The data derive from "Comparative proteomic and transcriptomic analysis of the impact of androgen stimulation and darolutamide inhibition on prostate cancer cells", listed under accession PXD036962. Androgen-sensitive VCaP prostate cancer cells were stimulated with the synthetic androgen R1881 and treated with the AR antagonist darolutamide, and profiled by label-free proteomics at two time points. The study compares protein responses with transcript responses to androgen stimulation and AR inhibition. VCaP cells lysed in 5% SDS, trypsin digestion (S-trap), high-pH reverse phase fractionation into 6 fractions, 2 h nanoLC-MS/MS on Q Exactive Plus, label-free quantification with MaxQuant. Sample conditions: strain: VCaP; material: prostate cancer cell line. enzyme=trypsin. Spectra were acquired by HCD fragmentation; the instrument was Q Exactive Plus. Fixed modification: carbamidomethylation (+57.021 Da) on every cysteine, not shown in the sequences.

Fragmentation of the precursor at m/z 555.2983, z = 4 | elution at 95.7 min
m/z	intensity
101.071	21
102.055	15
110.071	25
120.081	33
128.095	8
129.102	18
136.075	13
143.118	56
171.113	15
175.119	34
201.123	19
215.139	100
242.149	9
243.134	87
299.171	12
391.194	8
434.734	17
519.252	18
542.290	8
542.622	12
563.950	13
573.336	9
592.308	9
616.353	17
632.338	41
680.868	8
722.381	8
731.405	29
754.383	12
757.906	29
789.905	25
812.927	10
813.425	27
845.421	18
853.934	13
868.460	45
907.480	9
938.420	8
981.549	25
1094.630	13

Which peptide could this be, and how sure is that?
- LEVGIQAM[+15.9949]EHLIHVLQTDR | almost certain, 99%

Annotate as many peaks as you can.
y1 = 175.119; y3 = 391.194; y4 = 519.252; y5 = 632.338; y6 = 731.405; y7 = 868.460; y7++ = 434.734; y8 = 981.549; y9 = 1094.630; y10++ = 616.353; y11++ = 680.868; y12++ = 754.383; y13++ = 789.905; y14++ = 853.934; b2 = 243.134; y13-CH4SO++ = 757.906; y14-NH3++ = 845.421; a2 = 215.139; int. GI-CO = 143.118; int. GI = 171.113; int. IQ = 242.149; int. GIQ = 299.171; imm. Q = 101.071; imm. E = 102.055; imm. H = 110.071

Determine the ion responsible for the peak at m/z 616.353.
m/z: 616.353 | Ion: y10++ | Description: the last 10 residues (HLIHVLQTDR), charge 2+

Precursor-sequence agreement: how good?
m/z calculated: 555.2967. Resulting error: +2.9 ppm.

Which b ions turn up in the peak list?
b2.

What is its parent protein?
General vesicular transport factor p115 (USO1, O60763), residues 55 to 73.